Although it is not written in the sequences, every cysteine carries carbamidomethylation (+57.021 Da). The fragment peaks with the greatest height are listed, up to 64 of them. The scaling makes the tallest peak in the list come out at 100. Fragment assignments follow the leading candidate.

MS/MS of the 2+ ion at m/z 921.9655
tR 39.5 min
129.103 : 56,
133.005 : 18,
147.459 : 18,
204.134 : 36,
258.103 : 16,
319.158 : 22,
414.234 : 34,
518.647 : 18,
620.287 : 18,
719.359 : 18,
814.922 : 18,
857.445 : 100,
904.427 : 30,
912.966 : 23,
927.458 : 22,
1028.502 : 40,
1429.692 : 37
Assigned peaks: 204.134 y2; 319.158 y3; 620.287 y6; 719.359 y7; 927.458 y9; 1028.502 y10; 1429.692 y14; 814.922 y16++; 414.234 b4; 129.103 y1-H2O; 912.966 parent-H2O++
Peptide call: VDKATNSVTAHVETADGK - 0.90
Modified residues: none; Chemical formula: C76H127N23O30; Error: +2.5 ppm; Intensity explained: 62%; Backbone bonds with an ion: 8 of 17; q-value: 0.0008; Observed mass: 1841.916 Da; Stretches of unproven order: V1-D2, K3-A4, T5-V8, A10-H11, E13-A15, G17-K18

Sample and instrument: Protein digestion was performed with trypsin. Run on Orbitrap Exploris 480, fragmented with HCD.